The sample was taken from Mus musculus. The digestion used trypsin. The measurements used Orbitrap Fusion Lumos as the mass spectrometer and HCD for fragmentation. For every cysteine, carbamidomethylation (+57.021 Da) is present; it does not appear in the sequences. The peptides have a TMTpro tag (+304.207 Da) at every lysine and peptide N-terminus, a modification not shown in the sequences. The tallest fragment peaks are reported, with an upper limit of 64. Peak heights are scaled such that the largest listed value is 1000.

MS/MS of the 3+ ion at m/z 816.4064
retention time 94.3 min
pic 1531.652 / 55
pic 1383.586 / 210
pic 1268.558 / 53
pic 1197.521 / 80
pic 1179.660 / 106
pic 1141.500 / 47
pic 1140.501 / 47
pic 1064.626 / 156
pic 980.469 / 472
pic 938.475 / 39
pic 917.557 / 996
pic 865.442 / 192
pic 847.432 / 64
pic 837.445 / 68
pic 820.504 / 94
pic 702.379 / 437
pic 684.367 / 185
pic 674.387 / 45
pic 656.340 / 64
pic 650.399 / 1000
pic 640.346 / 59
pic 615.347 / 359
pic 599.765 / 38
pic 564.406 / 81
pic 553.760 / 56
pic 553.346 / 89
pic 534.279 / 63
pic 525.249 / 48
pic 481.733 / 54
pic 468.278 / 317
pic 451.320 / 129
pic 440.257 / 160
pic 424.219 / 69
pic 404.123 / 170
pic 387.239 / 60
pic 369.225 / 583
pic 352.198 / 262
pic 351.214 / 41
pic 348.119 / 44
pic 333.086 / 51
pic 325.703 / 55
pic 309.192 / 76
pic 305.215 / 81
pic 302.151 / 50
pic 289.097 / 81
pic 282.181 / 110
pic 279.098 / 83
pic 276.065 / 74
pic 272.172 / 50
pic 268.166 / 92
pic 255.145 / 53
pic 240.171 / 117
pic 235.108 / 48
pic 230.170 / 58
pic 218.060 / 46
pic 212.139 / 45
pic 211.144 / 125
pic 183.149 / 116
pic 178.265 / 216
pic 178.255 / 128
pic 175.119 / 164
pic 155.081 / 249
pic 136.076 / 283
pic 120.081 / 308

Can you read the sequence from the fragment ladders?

Charge 3+ and m/z 816.4064 put the neutral mass of the precursor at 2446.197 Da.

From a start of water plus a proton (19.018), the y ions read from the C-terminal end:
y1 175.119: +156.101 = R
y2 272.172: +97.053 = P
y3 369.225: +97.053 = P
y4 440.257: +71.032 = A
y5 553.346: +113.089 = L/I
y6 650.399: +97.053 = P
y8 820.504: +170.105 = maybe A + V, or G + L/I; order not shown
y9 917.557: +97.053 = P
y10 1064.626: +147.069 = F
y11 1179.660: +115.034 = D
How far from the last y ion to MH+? 1267.54 = residues left unassigned

b series from the N-terminal end, starting value H+ (1.007):
b1 468.278: +467.271 = Y with the terminal +304.21
b2 615.347: +147.069 = F
b3 702.379: +87.032 = S
b4 865.442: +163.063 = Y
b5 980.469: +115.027 = D
b6 1140.501: +160.032 = C(+57.02)
b7 1197.521: +57.020 = G
b8 1268.558: +71.037 = A
b9 1383.586: +115.028 = D

Together the steps give YFSYDCGADFP[gap 170.105]PLAPPR, with each open stretch written as its mass. L stands for leucine or isoleucine, which have the same mass.

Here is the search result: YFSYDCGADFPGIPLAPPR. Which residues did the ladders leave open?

170.105: GI, 170.106 by calculation
Peptide mass: 2446.195 Da (calculated).

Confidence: near certain, 99%
Assigned peaks:
ion	m/z
y1	175.12
y2	272.17
y3	369.23
y4	440.26
y5	553.35
y6	650.40
y6++	325.70
y8	820.50
y9	917.56
y10	1064.63
y11	1179.66
b1	468.28
b2	615.35
b3	702.38
b4	865.44
b5	980.47
b6	1140.50
b7	1197.52
b8	1268.56
b9	1383.59
y2-NH3	255.15
y3-H2O	351.21
y3-NH3	352.20
b3-H2O	684.37
b4-H2O	847.43
a3	674.39
a4	837.45
internal-PG	155.08
internal-IP-CO	183.15
internal-IP	211.14
internal-CG	218.06
internal-FS	235.11
internal-PGI	268.17
internal-DC	276.07
internal-YD	279.10
internal-PLA	282.18
internal-CGA	289.10
internal-FPG	302.15
internal-DCG	333.09
internal-DCGA	404.12
imm. F	120.08
imm. Y	136.08
tag ion	305.22
b6 13C	1141.50